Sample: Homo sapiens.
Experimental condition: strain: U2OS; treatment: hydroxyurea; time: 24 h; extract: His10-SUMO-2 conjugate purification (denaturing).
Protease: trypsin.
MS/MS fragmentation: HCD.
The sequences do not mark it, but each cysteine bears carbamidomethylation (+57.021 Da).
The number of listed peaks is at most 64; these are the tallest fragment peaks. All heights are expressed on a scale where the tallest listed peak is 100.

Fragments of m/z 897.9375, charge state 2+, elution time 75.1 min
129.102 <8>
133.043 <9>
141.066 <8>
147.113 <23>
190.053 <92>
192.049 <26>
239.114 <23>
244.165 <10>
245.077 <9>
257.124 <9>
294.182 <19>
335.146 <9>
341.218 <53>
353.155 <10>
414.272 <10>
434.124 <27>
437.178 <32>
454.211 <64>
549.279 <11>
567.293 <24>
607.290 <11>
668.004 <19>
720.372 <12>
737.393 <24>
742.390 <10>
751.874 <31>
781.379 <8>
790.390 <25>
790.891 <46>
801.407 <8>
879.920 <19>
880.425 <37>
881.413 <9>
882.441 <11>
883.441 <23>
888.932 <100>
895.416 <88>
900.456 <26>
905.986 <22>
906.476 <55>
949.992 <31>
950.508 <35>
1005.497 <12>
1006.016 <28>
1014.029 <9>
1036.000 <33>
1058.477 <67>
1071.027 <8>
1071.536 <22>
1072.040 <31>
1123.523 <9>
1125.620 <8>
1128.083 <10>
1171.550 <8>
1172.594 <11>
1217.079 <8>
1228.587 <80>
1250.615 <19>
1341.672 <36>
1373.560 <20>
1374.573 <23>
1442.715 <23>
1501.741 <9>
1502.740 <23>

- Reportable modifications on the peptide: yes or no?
  No, none to report.

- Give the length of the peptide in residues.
  15 amino acid residues.

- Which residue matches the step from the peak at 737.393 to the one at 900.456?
  Between the peaks lies a gap of 163.063, matching tyrosine (Y), for which the residue mass is 163.063.

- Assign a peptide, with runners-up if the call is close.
  QSHTLGIYPCAICFK
Probability correct: 99%
Alternative assignments: none found

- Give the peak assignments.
  parent-H2O^2+ (888.932) | y7 (895.416) | b11 (1228.587) | y8 (1058.477) | y13^2+ iso1 (790.891) | b12 (1341.672) | b4-NH3 (437.178) | b8 (900.456) | y13^2+ (790.390) | b7 (737.393) | b5 (567.293) | int HT (239.114) | y1 (147.113) | y12 (1442.715) | y2 (294.182) | b7-NH3 (720.372) | b5-H2O (549.279) | b8-H2O (882.441) | b3 (353.155) | b3-H2O (335.146) | C(cam) immonium (133.043) | y13-H2O^2+ (781.379) | y9 (1171.550) | y1-H2O (129.102)

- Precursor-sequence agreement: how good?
  The theoretical m/z is 897.9369, which gives an error of +0.6 ppm.

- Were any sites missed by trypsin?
  The peptide contains none.

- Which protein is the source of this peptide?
  Zinc finger protein 646 (ZNF646, O15015), residues 259 to 273.